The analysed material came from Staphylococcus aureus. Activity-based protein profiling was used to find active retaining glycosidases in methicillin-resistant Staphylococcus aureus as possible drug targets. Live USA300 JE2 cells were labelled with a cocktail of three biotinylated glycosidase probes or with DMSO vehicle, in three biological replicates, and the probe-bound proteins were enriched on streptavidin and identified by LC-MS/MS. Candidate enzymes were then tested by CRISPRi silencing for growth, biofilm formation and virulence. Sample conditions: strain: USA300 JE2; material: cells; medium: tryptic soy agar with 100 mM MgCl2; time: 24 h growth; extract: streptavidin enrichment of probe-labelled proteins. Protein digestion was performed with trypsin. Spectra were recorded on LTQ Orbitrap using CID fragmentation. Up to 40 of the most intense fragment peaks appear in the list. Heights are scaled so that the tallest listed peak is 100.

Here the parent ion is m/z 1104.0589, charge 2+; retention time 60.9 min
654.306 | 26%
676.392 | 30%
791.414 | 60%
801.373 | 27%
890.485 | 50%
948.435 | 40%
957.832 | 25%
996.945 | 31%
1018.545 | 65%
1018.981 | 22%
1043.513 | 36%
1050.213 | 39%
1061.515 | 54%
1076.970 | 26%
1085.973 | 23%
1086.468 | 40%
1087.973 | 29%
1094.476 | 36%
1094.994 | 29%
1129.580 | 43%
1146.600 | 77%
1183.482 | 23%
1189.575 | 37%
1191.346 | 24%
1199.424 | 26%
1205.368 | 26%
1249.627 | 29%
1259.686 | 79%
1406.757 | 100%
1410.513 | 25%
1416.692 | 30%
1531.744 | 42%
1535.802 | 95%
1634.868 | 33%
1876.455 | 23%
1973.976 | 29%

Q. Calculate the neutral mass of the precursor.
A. 2206.103 Da, which is the difference m/z − 1.00728 multiplied by 2.

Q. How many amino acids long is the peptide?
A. Length: 20 residues.

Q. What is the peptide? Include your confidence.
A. GLTDGEVEFLQQVDSLLESK
Confidence: very strong, 99%

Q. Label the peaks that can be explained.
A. 1406.757 = y12 | 1535.802 = y13 | 1259.686 = y11 | 1146.600 = y10 | 1018.545 = y9 | 791.414 = y7 | 1061.515 = b10 | 890.485 = y8 | 1129.580 = y10-17 | 1531.744 = b14 | 948.435 = b9 | 1189.575 = b11 | 1043.513 = b10-18 | 1634.868 = y14 | 676.392 = y6 | 1416.692 = b13 | 1973.976 = b18 | 801.373 = b8 | 654.306 = b7-18

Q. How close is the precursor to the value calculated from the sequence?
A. The error is +1.2 ppm, given a calculated m/z of 1104.0575.